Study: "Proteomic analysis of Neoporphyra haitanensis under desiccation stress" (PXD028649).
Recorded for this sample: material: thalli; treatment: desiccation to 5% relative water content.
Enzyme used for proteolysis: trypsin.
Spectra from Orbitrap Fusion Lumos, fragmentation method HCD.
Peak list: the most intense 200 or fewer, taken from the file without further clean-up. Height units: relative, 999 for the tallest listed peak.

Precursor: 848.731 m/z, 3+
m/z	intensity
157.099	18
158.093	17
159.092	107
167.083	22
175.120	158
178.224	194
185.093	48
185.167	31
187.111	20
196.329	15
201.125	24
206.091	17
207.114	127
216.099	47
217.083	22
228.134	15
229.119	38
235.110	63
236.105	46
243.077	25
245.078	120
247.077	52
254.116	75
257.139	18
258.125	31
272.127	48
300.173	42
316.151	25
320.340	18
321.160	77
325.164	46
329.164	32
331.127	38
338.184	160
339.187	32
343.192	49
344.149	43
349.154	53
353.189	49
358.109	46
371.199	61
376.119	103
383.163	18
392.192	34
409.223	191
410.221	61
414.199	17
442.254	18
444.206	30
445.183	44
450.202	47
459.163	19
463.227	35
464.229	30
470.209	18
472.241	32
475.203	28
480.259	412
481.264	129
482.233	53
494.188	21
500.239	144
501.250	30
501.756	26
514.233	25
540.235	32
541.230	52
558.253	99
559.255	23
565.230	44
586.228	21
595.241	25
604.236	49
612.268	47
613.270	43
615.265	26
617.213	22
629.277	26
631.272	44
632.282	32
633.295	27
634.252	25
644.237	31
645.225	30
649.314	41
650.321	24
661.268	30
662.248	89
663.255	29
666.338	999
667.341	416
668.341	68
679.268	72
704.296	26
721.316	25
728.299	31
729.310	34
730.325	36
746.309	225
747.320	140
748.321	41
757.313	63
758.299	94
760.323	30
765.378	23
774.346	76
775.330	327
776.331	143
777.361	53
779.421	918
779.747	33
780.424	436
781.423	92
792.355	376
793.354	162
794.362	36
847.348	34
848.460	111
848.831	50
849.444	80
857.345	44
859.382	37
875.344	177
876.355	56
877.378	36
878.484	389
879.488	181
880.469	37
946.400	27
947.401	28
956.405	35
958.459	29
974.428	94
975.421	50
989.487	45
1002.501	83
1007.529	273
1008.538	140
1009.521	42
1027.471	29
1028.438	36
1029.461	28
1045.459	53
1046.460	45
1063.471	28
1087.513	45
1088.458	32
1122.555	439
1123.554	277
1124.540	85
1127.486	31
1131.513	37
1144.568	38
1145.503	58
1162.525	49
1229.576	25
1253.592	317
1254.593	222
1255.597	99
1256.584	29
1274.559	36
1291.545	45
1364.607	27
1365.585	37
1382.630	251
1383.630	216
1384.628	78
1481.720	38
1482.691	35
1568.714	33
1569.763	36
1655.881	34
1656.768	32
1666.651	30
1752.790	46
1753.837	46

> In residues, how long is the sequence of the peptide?
22 residues in total.

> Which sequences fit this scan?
{"AYNTDNLPSSVEMDEVIWAAYR": "99%"}

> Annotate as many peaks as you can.
157.099 (PS-CO internal) | 158.093 (y1-NH3) | 159.092 (W immonium) | 167.083 (PS-H2O internal) | 175.120 (y1) | 185.093 (PS internal) | 201.125 (VE-CO internal) | 207.114 (a2) | 216.099 (NT internal) | 217.083 (TD internal) | 228.134 (NL internal) | 229.119 (VE internal) | 235.110 (b2) | 245.078 (DE internal) | 247.077 (MD internal) | 254.116 (PSS-H2O internal) | 258.125 (WA internal) | 272.127 (PSS internal) | 300.173 (IW internal) | 316.151 (SVE internal) | 321.160 (a3) | 325.164 (y5-NH3++) | 329.164 (WAA internal) | 331.127 (NTD internal) | 338.184 (y2) | 339.187 (y2 isotope) | 349.154 (b3) | 358.109 (EMD-H2O internal) | 376.119 (EMD internal) | 392.192 (y3-NH3) | 409.223 (y3) | 450.202 (b4) | 463.227 (y4-NH3) | 480.259 (y4) | 481.264 (y4 isotope) | 494.188 (YNTD internal) | 500.239 (PSSVE internal) | 565.230 (b5) | 649.314 (y5-NH3) | 650.321 (y5-NH3 isotope) | 661.268 (b6-H2O) | 662.248 (b6-NH3) | 663.255 (b6-NH3 isotope) | 666.338 (y5) | 667.341 (y5 isotope) | 668.341 (y5 2nd isotope) | 679.268 (b6) | 774.346 (b7-H2O) | 775.330 (b7-NH3) | 776.331 (b7-NH3 isotope) | 779.421 (y6) | 780.424 (y6 isotope) | 781.423 (y6 2nd isotope) | 792.355 (b7) | 793.354 (b7 isotope) | 794.362 (b7 2nd isotope) | 878.484 (y7) | 879.488 (y7 isotope) | 1007.529 (y8) | 1008.538 (y8 isotope) | 1045.459 (b10-H2O) | 1046.460 (b10-H2O isotope) | 1063.471 (b10) | 1122.555 (y9) | 1123.554 (y9 isotope) | 1145.503 (b11-NH3) | 1162.525 (b11) | 1253.592 (y10) | 1254.593 (y10 isotope) | 1255.597 (y10 2nd isotope) | 1274.559 (b12-NH3) | 1382.630 (y11) | 1383.630 (y11 isotope) | 1384.628 (y11 2nd isotope) | 1481.720 (y12) | 1568.714 (y13)

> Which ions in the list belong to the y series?
y1, y2, y3, y4, y5, y6, y7, y8, y9, y10, y11, y12 and y13.

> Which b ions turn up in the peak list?
b2, b3, b4, b5, b6, b7, b10 and b11.